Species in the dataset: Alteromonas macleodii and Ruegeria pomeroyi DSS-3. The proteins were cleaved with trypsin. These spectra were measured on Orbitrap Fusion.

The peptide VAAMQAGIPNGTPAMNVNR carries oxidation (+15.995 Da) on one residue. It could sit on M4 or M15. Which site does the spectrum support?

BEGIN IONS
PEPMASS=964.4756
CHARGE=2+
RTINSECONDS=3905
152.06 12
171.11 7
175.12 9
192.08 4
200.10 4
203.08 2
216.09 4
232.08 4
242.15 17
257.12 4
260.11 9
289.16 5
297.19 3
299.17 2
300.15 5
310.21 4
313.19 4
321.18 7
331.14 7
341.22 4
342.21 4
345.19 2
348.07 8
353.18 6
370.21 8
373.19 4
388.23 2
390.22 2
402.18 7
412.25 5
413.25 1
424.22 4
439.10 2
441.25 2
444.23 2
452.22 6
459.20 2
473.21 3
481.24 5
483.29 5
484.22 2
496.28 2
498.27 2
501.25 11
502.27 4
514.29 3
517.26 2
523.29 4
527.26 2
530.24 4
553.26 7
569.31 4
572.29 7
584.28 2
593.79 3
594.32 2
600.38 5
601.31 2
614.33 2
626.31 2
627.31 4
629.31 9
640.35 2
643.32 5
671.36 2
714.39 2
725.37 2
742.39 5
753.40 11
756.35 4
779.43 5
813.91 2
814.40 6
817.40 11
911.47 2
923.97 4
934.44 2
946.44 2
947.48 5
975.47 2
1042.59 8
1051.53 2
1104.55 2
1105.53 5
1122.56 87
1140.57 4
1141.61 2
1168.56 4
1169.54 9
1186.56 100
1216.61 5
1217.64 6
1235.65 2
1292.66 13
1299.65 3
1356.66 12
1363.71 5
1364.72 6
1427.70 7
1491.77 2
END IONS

The modified residue is M15: VAAMQAGIPNGTPAM[Oxidation]NVNR. Localization to M15 is in line with y7 at 817.40, y11 at 1186.56 and y13 at 1356.66; localization to M4 is not.

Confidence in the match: high
Peak labels: 171.11 -> b2, 175.12 -> y1, 242.15 -> b3, 257.12 -> int QAG, 289.16 -> y2, 331.14 -> int AMQ, 345.19 -> a4, 370.21 -> int QAGI, 373.19 -> b4, 388.23 -> y3, 402.18 -> int AAMQ, 484.22 -> b5-NH3, 501.25 -> b5, 502.27 -> y4, 572.29 -> b6, 593.79 -> y11²⁺, 601.31 -> a7, 629.31 -> b7, 725.37 -> b8-NH3, 742.39 -> b8, 753.40 -> y7-CH4SO, 817.40 -> y7, 911.47 -> y9-CH4SO, 975.47 -> y9, 1122.56 -> y11-CH4SO, 1168.56 -> y11-H2O, 1169.54 -> y11-NH3, 1186.56 -> y11, 1235.65 -> y12-CH4SO, 1292.66 -> y13-CH4SO, 1299.65 -> y12, 1356.66 -> y13, 1363.71 -> y14-CH4SO, 1364.72 -> y14-CH4SO iso1, 1427.70 -> y14, 1491.77 -> y15-CH4SO